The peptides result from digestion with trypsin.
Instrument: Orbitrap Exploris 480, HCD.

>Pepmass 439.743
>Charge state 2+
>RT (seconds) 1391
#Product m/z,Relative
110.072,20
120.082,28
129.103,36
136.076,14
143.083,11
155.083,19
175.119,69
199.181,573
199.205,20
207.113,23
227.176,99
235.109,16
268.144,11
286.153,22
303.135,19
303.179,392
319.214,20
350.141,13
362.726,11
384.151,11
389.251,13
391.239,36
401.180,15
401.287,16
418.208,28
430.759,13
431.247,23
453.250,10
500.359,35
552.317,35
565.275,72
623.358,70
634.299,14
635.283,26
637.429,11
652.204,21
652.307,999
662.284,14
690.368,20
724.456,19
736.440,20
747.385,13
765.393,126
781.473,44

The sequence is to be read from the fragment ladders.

The precursor's neutral mass is 877.471 Da, given m/z 439.743 and charge 2+.

From the C-terminus, the y series, with water plus one proton (19.018) as its origin:
y1 175.119: +156.101 = R
y2 303.179: +128.060 = Q
y3 418.208: +115.029 = D
y4 565.275: +147.067 = F
y5 652.307: +87.032 = S
y6 765.393: +113.086 = L/I
Intact peptide (MH+) less the final y ion: 113.09 = L/I

Peptide: LISFDQR | calculated mass: 877.466 Da. Caveat: nothing in these steps tells L from I.

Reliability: 0.99
Ions assigned: 652.307 y5; 199.181 a2; 303.179 y2; 765.393 y6; 227.176 b2; 565.275 y4; 175.119 y1; 120.082 immonium F; 418.208 y3; 635.283 y5-NH3; 207.113 internal SF-CO; 286.153 y2-NH3; 235.109 internal SF; 401.180 y3-NH3; 634.299 y5-H2O; 747.385 y6-H2O